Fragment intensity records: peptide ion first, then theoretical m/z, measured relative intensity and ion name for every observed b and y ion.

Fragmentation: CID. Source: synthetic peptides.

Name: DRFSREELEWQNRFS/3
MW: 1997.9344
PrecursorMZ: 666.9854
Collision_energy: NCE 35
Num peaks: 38
205.113 7 y3++
253.118 4 y2+
262.135 2 y4++
272.135 9 b2+
326.164 4 y5++
331.672 11 b5++
396.193 12 b6++
409.219 10 y3+
419.204 6 b3+
460.715 61 b7++
506.236 22 b4+
517.257 30 b8++
523.262 33 y4+
540.267 7 y8++
581.778 77 b9++
604.788 24 y9++
651.321 38 y5+
662.337 1 b5+
669.310 1 y10++
674.818 16 b10++
738.847 41 b11++
747.360 16 y11++
790.876 20 y12++
791.379 4 b6+
795.868 22 b12++
837.400 100 y6+
864.410 97 y13++
873.919 5 b13++
920.422 1 b7+
942.461 2 y14++
947.453 19 b14++
966.443 25 y7+
1033.506 1 b8+
1079.527 32 y8+
1162.549 1 b9+
1208.569 5 y9+
1337.612 5 y10+
1348.628 1 b10+

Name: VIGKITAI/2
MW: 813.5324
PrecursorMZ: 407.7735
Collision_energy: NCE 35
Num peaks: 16
132.102 4 y1+
203.139 1 y2+
213.160 27 b2+
270.181 1 b3+
273.186 1 y5++
304.187 1 y3+
342.226 4 b7++
358.239 2 y7++
398.276 7 b4+
417.271 1 y4+
511.360 1 b5+
545.366 1 y5+
602.387 100 y6+
612.408 3 b6+
683.445 11 b7+
715.471 4 y7+

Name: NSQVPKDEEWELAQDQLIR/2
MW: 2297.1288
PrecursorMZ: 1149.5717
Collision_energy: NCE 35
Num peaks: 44
330.141 3 b3+
401.287 2 y3+
429.209 5 b4+
514.238 1 b9++
526.262 1 b5+
529.346 20 y4+
543.301 1 y9++
607.278 1 b10++
636.341 1 y10++
644.373 7 y5+
654.357 1 b6+
728.341 1 b12++
763.860 1 b13++
765.383 1 y12++
769.384 4 b7+
772.431 12 y6+
843.468 23 y7+
885.402 1 b15++
886.944 2 y14++
898.427 3 b8+
935.471 100 y15++
949.432 1 b16++
956.552 24 y8+
985.005 15 y16++
1005.974 1 b17++
1027.469 16 b9+
1049.034 2 y17++
1062.516 1 b18++
1085.595 19 y9+
1092.550 12 y18++
1213.548 1 b10+
1271.674 20 y10+
1342.591 8 b11+
1400.717 10 y11+
1455.675 4 b12+
1526.712 2 b13+
1529.759 14 y12+
1644.786 14 y13+
1654.771 3 b14+
1769.798 10 b15+
1772.881 2 y14+
1869.934 49 y15+
1897.856 1 b16+
1969.003 1 y16+

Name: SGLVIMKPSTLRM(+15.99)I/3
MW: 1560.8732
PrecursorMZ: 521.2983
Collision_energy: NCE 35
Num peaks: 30
218.123 1 y3++
258.145 12 b3+
274.665 1 y4++
279.137 1 y2+
325.189 1 y5++
357.213 14 b4+
365.220 1 b7++
417.231 4 y7++
435.238 2 y3+
457.262 1 b9++
470.297 6 b5+
481.279 4 y8++
507.786 1 b10++
546.799 21 y9++
564.328 1 b11++
601.338 2 b6+
603.341 100 y10++
642.379 2 b12++
649.370 1 y5+
652.875 54 y11++
709.417 3 y12++
715.897 3 b13++
729.433 1 b7+
736.402 1 y6+
737.928 1 y13++
826.486 1 b8+
833.455 1 y7+
913.518 1 b9+
961.550 1 y8+
1014.565 1 b10+

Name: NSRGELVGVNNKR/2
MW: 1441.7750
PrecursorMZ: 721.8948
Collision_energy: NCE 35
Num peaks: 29
202.082 1 b2+
303.214 5 y2+
329.169 1 b6++
344.198 1 y6++
358.183 12 b3+
407.214 1 b8++
415.205 3 b4+
417.257 3 y3+
450.275 1 y8++
531.300 9 y4+
543.307 2 y10++
544.247 29 b5+
621.357 10 y11++
630.368 6 y5+
634.839 3 b12++
657.331 13 b6+
664.873 12 y12++
687.390 40 y6+
756.400 15 b7+
786.458 19 y7+
813.421 6 b8+
899.542 36 y8+
912.490 14 b9+
1026.533 12 b10+
1028.585 6 y9+
1085.606 36 y10+
1140.576 12 b11+
1241.707 1 y11+
1268.671 100 b12+

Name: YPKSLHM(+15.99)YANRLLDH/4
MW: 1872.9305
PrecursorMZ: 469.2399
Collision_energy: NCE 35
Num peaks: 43
136.055 5 y2++
156.077 7 y1+
195.113 1 b3++
249.140 1 y4++
256.477 1 y6+++
261.123 6 b2+
271.104 3 y2+
280.156 1 y7+++
291.814 1 b7+++
295.171 1 b5++
327.190 4 y5++
363.700 20 b6++
384.188 12 y3+
384.212 12 y6++
389.218 1 b3+
419.730 7 y7++
437.218 10 b7++
459.896 8 b11+++
476.250 1 b4+
495.914 10 y12+++
497.272 6 y4+
501.262 17 y8++
535.285 3 b13+++
538.612 48 y13+++
554.268 2 b9++
570.963 100 y14+++
573.628 30 b14+++
574.779 32 y9++
589.334 2 b5+
611.290 4 b10++
643.309 4 y10++
689.340 1 b11++
699.851 1 y11++
726.393 3 b6+
743.367 13 y12++
767.416 1 y6+
802.424 1 b13++
807.414 2 y13++
838.453 1 y7+
873.429 1 b7+
1001.516 1 y8+
1107.529 1 b9+
1148.552 1 y9+

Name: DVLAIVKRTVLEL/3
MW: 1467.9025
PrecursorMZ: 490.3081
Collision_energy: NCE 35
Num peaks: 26
215.103 15 b2+
261.145 1 y2+
328.187 3 b3+
370.239 1 b7++
374.229 1 y3+
399.224 2 b4+
429.774 1 y7++
448.290 1 b8++
473.297 4 y4+
498.814 1 b9++
512.308 1 b5+
535.850 6 y9++
548.348 2 b10++
571.369 16 y10++
574.345 1 y5+
604.890 6 b11++
611.376 1 b6+
627.911 100 y11++
669.411 27 b12++
677.445 1 y12++
730.446 1 y6+
739.471 1 b7+
858.541 1 y7+
895.572 1 b8+
957.609 1 y8+
1095.688 1 b10+

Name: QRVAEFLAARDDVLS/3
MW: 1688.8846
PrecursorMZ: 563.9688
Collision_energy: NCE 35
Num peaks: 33
192.621 1 b3++
219.134 4 y2+
228.140 1 b4++
285.167 1 b2+
318.202 1 y3+
366.195 1 b6++
384.235 1 b3+
388.201 1 y7++
422.737 3 b7++
423.719 1 y8++
433.229 1 y4+
455.272 1 b4+
458.256 5 b8++
480.261 1 y9++
493.775 1 b9++
548.256 2 y5+
553.796 1 y10++
571.825 2 b10++
584.315 1 b5+
618.317 1 y11++
629.339 2 b11++
686.852 7 b12++
703.370 1 y13++
704.357 1 y6+
731.383 2 b6+
736.386 100 b13++
775.394 1 y7+
792.928 79 b14++
844.468 1 b7+
846.432 1 y8+
915.505 1 b8+
959.516 1 y9+
986.542 1 b9+

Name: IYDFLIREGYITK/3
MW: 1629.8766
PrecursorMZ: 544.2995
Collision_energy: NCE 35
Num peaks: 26
181.126 1 y3++
248.160 1 y2+
277.155 8 b2+
361.245 1 y3+
392.182 2 b3+
433.740 2 y7++
461.263 1 b7++
490.282 3 y8++
525.785 1 b8++
539.250 1 b4+
546.824 1 y9++
554.295 1 b9++
581.329 1 y5+
620.358 10 y10++
635.827 1 b10++
652.334 1 b5+
677.872 100 y11++
710.372 1 y6+
742.893 1 b12++
759.404 43 y12++
765.418 1 b6+
866.473 1 y7+
921.519 1 b7+
1107.583 1 b9+
1270.647 1 b10+
1354.737 1 y11+